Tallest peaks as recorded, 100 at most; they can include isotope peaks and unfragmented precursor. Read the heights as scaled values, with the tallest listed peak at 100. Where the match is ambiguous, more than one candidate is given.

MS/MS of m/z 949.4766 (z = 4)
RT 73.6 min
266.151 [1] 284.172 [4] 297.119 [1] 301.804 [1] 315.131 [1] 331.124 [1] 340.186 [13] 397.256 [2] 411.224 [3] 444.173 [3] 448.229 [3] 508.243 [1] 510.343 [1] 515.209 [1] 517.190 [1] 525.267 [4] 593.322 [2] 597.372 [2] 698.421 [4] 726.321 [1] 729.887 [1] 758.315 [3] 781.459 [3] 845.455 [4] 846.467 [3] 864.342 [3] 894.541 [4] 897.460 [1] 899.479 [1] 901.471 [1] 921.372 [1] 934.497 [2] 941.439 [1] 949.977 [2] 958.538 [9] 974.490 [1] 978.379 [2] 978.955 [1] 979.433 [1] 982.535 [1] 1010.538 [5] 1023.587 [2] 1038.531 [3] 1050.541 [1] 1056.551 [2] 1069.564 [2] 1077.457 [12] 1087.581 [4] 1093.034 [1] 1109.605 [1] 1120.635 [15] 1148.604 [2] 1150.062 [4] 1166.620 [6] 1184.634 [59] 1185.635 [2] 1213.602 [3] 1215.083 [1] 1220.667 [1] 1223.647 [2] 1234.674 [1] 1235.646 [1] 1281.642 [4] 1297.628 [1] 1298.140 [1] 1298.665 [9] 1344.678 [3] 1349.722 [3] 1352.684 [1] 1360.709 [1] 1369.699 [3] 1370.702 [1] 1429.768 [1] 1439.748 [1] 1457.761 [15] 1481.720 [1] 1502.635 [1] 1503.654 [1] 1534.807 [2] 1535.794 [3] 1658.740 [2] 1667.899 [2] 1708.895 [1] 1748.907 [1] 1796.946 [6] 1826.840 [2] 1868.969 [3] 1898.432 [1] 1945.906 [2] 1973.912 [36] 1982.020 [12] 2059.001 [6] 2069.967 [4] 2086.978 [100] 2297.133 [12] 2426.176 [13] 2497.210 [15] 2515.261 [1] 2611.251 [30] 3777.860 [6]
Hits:
- [+42.0106]-ASNEADPHGGVPAAADRPAFIPLEANPELM[+15.9949]TSLLHK [99%]
Molecular formula: C166H260N46O54S | Monoisotopic mass: 3793.8734 Da | Mass error: +1.0 ppm | Matched intensity: 78% | Bonds covered: 23 of 35 | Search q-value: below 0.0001 | Source protein: Ubiquitin carboxyl-terminal hydrolase (SMACR_00977, A0A8S8ZP99) | Species: Sordaria macrospora | Measured neutral mass: 3793.877 Da | Order not shown by the fragments: A1-N3, D6-P7, G10-V11, P12-R17, P18-A19, P22-L23, H35-K36
Labelled peaks:
| m/z | ion |
|---|---|
| 284.172 | y2 |
| 397.256 | y3 |
| 510.343 | y4 |
| 597.372 | y5 |
| 698.421 | y6 |
| 845.455 | y7 |
| 958.538 | y8 |
| 1087.581 | y9 |
| 1184.634 | y10 |
| 1708.895 | y15 |
| 1534.807 | y29(2+) |
| 315.131 | b3 |
| 444.173 | b4 |
| 515.209 | b5 |
| 864.342 | b8 |
| 921.372 | b9 |
| 1077.457 | b11 |
| 1658.740 | b17 |
| 1826.840 | b19 |
| 1973.912 | b20 |
| 2086.978 | b21 |
| 2297.133 | b23 |
| 2426.176 | b24 |
| 2497.210 | b25 |
| 2611.251 | b26 |
| 781.459 | y7-64 |
| 894.541 | y8-64 |
| 1023.587 | y9-64 |
| 1069.564 | y9-18 |
| 1120.635 | y10-64 |
| 1166.620 | y10-18 |
| 1234.674 | y11-64 |
| 1281.642 | y11-17 |
| 1352.684 | y12-17 |
| 1481.720 | y13-17 |
| 1457.761 | y28-17(2+) |
| 297.119 | b3-18 |
| 2069.967 | b21-17 |
| 1297.628 | b26-17(2+) |
| 1945.906 | a20 |
| 2059.001 | a21 |
| 331.124 | int. SNE |
| 340.186 | int. PLE |
| 411.224 | int. PLEA |
| 448.229 | int. PHGGV |
| 525.267 | int. PLEAN |
| 1185.635 | y10+i |
| 1298.140 | b26-17(2+)+i |

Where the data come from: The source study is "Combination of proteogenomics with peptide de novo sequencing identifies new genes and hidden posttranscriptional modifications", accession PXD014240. The sample is from Sordaria macrospora. The sample: strain: R19027 (wild type); genotype: wild type; genome: PRJNA391581; material: mycelium; time: 7 days; medium: BMM liquid medium; method: trypsin digestion, pH 8. Proteins were proteolysed with trypsin.